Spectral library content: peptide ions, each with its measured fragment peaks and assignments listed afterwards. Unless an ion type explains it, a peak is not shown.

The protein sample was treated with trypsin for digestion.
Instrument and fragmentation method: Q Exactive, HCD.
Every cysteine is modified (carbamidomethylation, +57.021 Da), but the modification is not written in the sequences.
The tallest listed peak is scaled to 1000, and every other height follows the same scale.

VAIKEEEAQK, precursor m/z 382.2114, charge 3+
* 84.045 93 = Imm-E-H2O
* 84.081 332 = Imm-K-NH3
* 86.097 618 = Imm-L/I
* 101.072 73 = Imm-Q
* 102.056 51 = Imm-E
* 129.102 1000 = y1-H2O
* 130.086 98 = y1-NH3
* 143.118 511 = a2
* 147.112 159 = y1
* 157.133 331 = int. AI-CO
* 171.112 116 = b2
* 185.128 27 = int. AI
* 242.186 57 = int. IK
* 256.202 23 = a3
* 346.209 81 = y3
* 422.704 119 = y7-NH3++
* 431.218 428 = y7++
* 442.266 21 = int. AIKE
* 487.760 176 = y8++
* 514.274 20 = y9-H2O++
* 523.280 337 = y9++
* 586.285 20 = y5-H2O
* 715.328 59 = y6-H2O
* 733.334 425 = y6
* 861.429 230 = y7
Assignment confidence: confident

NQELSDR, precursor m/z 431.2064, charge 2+
* 60.045 96 = Imm-S
* 84.045 166 = Imm-E-H2O
* 86.097 1000 = Imm-L/I
* 87.056 388 = a1
* 88.040 315 = Imm-D
* 101.071 250 = Imm-Q
* 102.055 162 = Imm-E
* 158.093 89 = y1-NH3
* 175.119 693 = y1
* 226.082 245 = b2-NH3
* 237.123 125 = y4-NH3++
* 243.109 263 = b2
* 290.145 95 = y2
* 365.180 119 = y6-H2O++
* 377.177 450 = y3
* 490.262 468 = y4
* 601.290 149 = y5-H2O
* 619.302 509 = y5
Assignment confidence: confident

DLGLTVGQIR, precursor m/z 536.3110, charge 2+
* 84.045 83 = Imm-Q-NH3
* 86.097 1000 = Imm-L/I
* 101.071 78 = Imm-Q
* 175.119 163 = y1
* 201.123 432 = a2
* 229.118 164 = b2
* 286.139 293 = b3
* 288.203 43 = y2
* 473.283 164 = y4
* 572.351 138 = y5
* 673.396 326 = y6
* 786.489 37 = y7
* 843.503 166 = y8
Assignment confidence: confident